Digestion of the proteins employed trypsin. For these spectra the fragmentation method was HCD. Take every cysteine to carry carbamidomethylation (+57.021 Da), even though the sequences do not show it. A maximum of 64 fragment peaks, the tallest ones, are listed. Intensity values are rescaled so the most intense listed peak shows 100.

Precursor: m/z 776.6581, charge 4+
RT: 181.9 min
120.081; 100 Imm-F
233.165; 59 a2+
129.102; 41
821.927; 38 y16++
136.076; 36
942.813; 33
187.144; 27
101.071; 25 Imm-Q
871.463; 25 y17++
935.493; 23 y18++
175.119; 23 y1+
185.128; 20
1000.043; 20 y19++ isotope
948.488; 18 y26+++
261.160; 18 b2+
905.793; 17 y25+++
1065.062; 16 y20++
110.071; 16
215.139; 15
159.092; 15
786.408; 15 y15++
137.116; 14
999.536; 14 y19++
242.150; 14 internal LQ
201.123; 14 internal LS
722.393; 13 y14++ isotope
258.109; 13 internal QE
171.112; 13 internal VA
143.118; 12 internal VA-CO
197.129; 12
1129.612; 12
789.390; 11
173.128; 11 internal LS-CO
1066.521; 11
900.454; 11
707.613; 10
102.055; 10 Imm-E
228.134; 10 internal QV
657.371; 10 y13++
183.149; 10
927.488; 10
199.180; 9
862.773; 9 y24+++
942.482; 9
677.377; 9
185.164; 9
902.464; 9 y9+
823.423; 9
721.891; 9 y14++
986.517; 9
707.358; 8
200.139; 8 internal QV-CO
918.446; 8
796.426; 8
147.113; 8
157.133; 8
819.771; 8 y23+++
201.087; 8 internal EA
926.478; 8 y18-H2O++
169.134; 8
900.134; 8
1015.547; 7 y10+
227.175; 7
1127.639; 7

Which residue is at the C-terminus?
Arginine, R.

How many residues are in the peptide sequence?
Residue count: 28.

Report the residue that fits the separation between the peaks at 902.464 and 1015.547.
The residue matching the gap of 113.083 is leucine or isoleucine (L/I), residue mass 113.084.

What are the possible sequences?
FLQEEAEKMKQVAEEAARLSVAAQEAAR
Estimated probability: 99%

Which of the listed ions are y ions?
y1, y9, y10, y13, y14, y15, y16, y17, y18, y19, y20, y23, y24, y25 and y26.